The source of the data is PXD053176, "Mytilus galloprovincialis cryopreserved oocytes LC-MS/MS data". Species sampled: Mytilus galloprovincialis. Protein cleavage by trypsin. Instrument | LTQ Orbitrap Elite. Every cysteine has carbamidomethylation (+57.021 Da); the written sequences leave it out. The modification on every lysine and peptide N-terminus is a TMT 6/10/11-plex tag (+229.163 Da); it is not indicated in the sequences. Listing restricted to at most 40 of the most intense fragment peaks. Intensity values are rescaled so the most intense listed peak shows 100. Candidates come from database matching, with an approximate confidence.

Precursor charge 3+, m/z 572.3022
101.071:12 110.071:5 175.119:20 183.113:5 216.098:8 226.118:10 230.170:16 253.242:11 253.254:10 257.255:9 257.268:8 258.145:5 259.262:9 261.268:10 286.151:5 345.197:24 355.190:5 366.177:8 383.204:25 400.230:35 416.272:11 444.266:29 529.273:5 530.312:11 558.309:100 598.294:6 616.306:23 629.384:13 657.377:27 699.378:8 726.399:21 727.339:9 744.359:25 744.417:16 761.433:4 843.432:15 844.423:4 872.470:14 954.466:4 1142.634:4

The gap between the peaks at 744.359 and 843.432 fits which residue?
The interval measures 99.073 and matches valine (V), residue mass 99.068.

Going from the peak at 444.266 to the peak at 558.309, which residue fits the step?
The difference is 114.043, which corresponds to asparagine (N), residue mass 114.043.

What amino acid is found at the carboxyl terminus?
Residue: arginine (R).

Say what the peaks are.
175.12 = y1 +R | 400.23 = y3 +PQ | 529.27 = y4 +E | 616.31 = y5 +S | 744.36 = y6 +Q | 843.43 = y7 +V | 345.20 = b1 +D | 444.27 = b2 +V | 558.31 = b3 +N | 657.38 = b4 +V | 872.47 = b6 +SQ | 286.15 = y2-NH3 | 383.20 = y3-NH3 | 598.29 = y5-H2O | 727.34 = y6-NH3 | 954.47 = y8-NH3 | 726.40 = b5-H2O | 416.27 = a2 | 530.31 = a3 | 629.38 = a4 | 216.10 = SQ internal | 226.12 = PQ internal | 101.07 = Q immonium | 230.17 = tag ion

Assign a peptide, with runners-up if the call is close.
DVNVSQVQSEPQR [0.99]

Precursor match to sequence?
m/z calculated: 572.3022. Resulting error: -0.1 ppm.

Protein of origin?
Ubiquinol-cytochrome c reductase iron-sulfur subunit (MGAL_10B082079, A0A8B6CGQ6), residues 141 to 153.